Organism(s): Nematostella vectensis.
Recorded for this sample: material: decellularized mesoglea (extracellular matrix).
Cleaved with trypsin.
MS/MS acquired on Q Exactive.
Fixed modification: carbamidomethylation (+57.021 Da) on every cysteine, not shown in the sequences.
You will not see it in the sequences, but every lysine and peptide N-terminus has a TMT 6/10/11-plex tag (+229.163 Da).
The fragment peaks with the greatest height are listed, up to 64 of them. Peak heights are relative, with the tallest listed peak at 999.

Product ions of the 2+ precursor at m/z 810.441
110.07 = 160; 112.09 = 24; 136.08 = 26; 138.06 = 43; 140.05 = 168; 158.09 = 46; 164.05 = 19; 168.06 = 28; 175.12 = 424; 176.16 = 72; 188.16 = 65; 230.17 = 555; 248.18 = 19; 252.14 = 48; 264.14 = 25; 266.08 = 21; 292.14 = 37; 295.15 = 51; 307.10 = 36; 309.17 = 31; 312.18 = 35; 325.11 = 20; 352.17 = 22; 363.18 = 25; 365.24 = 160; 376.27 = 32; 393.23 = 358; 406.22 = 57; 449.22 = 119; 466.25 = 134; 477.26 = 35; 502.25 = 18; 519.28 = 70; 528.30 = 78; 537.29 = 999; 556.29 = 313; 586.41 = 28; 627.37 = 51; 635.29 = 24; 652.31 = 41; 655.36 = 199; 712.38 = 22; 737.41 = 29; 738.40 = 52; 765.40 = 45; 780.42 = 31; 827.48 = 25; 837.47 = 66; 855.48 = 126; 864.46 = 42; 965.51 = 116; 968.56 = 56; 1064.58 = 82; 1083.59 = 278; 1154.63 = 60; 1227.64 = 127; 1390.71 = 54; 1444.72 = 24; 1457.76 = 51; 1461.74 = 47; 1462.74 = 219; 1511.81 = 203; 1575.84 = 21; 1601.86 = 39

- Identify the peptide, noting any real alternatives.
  {"YYVTVIDAPGHR": 0.99}

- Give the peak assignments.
  110.07 -> imm H | 112.09 -> imm R-NH3 | 136.08 -> imm Y | 158.09 -> y1-NH3+ | 175.12 -> y1+ | 230.17 -> cleaved tag | 292.14 -> internal PGH | 295.15 -> y2-NH3+ | 312.18 -> y2+ | 352.17 -> y3-NH3+ | 363.18 -> internal APGH | 365.24 -> a1+ | 393.23 -> b1+ | 449.22 -> y4-NH3+ | 466.25 -> y4+ | 528.30 -> a2+ | 537.29 -> y5+ | 556.29 -> b2+ | 627.37 -> a3+ | 635.29 -> y6-NH3+ | 652.31 -> y6+ | 655.36 -> b3+ | 738.40 -> b4-H2O+ | 765.40 -> y7+ | 827.48 -> a5+ | 837.47 -> b5-H2O+ | 855.48 -> b5+ | 864.46 -> y8+ | 965.51 -> y9+ | 968.56 -> b6+ | 1064.58 -> y10+ | 1083.59 -> b7+ | 1154.63 -> b8+ | 1227.64 -> y11+

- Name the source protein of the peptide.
  Elongation factor 1-alpha (NEMVEDRAFT_v1g247215, A7SSW8), residues 85 to 96 (other genes whose proteins hold it: 1).

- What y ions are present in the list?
  y1, y2, y4, y5, y6, y7, y8, y9, y10 and y11.

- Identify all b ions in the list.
  b1, b2, b3, b5, b6, b7 and b8.